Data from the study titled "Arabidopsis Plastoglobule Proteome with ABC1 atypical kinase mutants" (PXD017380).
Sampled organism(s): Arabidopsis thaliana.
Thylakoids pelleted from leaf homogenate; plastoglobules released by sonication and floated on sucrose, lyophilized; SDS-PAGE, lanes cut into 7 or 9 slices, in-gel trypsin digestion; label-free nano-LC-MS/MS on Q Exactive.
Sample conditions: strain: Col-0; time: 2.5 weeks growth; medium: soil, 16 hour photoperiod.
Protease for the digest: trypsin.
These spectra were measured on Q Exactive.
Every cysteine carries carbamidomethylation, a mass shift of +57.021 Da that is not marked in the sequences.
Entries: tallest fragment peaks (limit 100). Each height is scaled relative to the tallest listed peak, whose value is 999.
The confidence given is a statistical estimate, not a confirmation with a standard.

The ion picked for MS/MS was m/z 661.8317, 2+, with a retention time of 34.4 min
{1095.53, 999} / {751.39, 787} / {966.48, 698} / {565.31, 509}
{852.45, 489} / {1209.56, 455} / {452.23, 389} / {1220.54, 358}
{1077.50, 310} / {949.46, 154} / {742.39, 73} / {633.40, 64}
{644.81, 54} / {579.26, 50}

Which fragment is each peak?
452.23: y3, 565.31: y4, 751.39: y5, 852.45: y6, 966.48: y7, 1095.53: y8, 1209.56: y9, 949.46: y7-NH3, 1077.50: y8-H2O

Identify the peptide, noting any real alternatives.
LNENTWLNYR - confident, 99%

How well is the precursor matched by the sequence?
The expected m/z is 661.8280, making the error +5.6 ppm.

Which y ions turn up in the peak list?
y3, y4, y5, y6, y7, y8 and y9.

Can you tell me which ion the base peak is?
The m/z 1095.53 peak is y8, meaning the last 8 residues (ENTWLNYR), charge 1+.

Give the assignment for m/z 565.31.
The peak at m/z 565.31 is assigned to y4, which represents the last 4 residues (LNYR), charge 1+.